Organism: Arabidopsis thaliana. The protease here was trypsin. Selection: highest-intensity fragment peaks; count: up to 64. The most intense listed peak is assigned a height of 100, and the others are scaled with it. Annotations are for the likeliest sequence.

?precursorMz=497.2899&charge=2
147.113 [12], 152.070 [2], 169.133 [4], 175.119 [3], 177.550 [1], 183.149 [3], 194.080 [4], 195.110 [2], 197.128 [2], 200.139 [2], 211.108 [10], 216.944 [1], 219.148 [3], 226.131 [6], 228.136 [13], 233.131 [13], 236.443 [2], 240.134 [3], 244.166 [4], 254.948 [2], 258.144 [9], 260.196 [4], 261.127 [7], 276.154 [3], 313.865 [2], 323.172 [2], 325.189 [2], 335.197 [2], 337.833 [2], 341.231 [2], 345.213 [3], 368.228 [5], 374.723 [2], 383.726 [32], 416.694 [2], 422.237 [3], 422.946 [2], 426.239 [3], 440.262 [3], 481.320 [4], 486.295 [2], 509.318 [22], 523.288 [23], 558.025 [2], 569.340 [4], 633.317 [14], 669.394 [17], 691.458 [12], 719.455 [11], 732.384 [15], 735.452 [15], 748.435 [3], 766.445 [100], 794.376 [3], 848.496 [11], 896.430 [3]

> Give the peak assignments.
147.113 y1; 244.166 y2; 345.213 y3; 669.394 y6; 335.197 y6²⁺; 766.445 y7; 383.726 y7²⁺; 228.136 b2; 325.189 b3; 422.237 b4; 748.435 y7-H2O; 374.723 y7-H2O²⁺; 211.108 b2-NH3; 200.139 a2; 323.172 int(QPP); 523.288 int(PPQVT)

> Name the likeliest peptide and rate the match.
* VQPPQVTPK (prob. 99%)

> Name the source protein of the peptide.
ESP1 (AXX17_At1g68120, A0A178W8Y4), residues 66 to 74 (other genes whose proteins hold it: 3).

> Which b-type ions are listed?
b2, b3 and b4.

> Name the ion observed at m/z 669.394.
What appears at m/z 669.394 is y6, namely the last 6 residues (PQVTPK), charge 1+.

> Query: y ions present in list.
y1, y2, y3, y6 and y7.